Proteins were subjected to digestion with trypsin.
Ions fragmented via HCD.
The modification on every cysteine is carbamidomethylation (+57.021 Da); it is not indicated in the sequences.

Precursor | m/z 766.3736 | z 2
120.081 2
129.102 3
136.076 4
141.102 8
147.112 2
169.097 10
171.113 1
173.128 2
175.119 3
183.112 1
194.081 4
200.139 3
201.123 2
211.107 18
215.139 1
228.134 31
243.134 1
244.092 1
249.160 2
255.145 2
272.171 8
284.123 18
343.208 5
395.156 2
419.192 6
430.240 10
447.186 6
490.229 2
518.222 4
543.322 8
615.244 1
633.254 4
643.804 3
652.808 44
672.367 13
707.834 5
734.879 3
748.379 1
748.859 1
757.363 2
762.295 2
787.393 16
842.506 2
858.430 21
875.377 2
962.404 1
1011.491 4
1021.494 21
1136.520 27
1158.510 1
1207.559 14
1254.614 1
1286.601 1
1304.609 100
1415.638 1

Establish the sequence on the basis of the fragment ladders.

Precursor neutral mass is 1530.733 Da (m/z 766.3736, charge state 2+).

From the C-terminus, the y series, with water plus one proton (19.018) as its origin:
y1 175.119: +156.101 = R
y2 272.171: +97.052 = P
y3 343.208: +71.037 = A
y4 430.240: +87.032 = S
y5 543.322: +113.082 = L/I
y6 672.367: +129.045 = E
y7 787.393: +115.026 = D
y8 858.430: +71.037 = A
y9 1021.494: +163.064 = Y
y10 1136.520: +115.026 = D
y11 1207.559: +71.039 = A
y12 1304.609: +97.050 = P
From the final y ion to the full peptide (MH+): 227.13 = perhaps A + R, or L/I + N, or Q + V (order unknown)

Sequence with mass gaps: {227.13}PADYADELSAPR. Each L may be isoleucine.

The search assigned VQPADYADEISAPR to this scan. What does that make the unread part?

227.13 = VQ (calculated 227.127)
Whole peptide: calculated 1530.731 Da, measured 1530.733.

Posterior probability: 0.99
Ions assigned:
imm. Y	136.076
int. PA-CO	141.102
int. PA	169.097
int. IS-CO	173.128
y1	175.119
int. IS-H2O	183.112
a2	200.139
int. IS	201.123
b2-NH3	211.107
int. EI-CO	215.139
b2	228.134
int. EI	243.134
y2-NH3	255.145
y2	272.171
int. PAD	284.123
y3	343.208
y4	430.240
int. PADY	447.186
int. PADYA	518.222
y5	543.322
int. PADYAD	633.254
y12-H2O++	643.804
y12++	652.808
y6	672.367
y13-H2O++	707.834
p-H2O++	757.363
y7	787.393
y8	858.430
y9	1021.494
y10	1136.520
y11	1207.559
y12-H2O	1286.601
y12	1304.609
y13-NH3	1415.638